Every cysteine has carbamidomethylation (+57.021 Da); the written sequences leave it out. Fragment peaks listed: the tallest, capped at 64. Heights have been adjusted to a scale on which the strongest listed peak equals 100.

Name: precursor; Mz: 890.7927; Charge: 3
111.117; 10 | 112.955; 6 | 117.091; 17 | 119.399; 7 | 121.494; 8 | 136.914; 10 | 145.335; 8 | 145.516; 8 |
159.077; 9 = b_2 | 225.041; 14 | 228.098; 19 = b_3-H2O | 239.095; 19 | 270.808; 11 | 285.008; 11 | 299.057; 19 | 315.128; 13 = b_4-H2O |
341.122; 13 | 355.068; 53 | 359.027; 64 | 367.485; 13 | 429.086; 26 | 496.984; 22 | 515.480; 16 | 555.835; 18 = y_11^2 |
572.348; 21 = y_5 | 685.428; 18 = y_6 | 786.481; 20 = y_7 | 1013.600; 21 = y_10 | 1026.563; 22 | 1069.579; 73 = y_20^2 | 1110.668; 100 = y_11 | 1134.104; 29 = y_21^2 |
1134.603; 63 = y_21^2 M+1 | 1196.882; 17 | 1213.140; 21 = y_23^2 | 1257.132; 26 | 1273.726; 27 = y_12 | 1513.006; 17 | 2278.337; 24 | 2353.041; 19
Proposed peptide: ASSSAESEDLAVHLYPGAVTIQGVLR, 0.90
Monoisotopic mass: 2669.3661 Da | Mass error: -3.7 ppm | Source protein: Ras-specific guanine nucleotide-releasing factor RalGPS2 (RALGPS2, Q86X27) | Position in protein: 440-465 | Neutral mass: 2669.356 Da | Order not fixed by the main ion series: A1-S2, S4-A5, S7-L14, G17-V19, Q22-R26

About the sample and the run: Organism(s): Homo sapiens. enzyme=trypsin. Note that fragmentation was by HCD.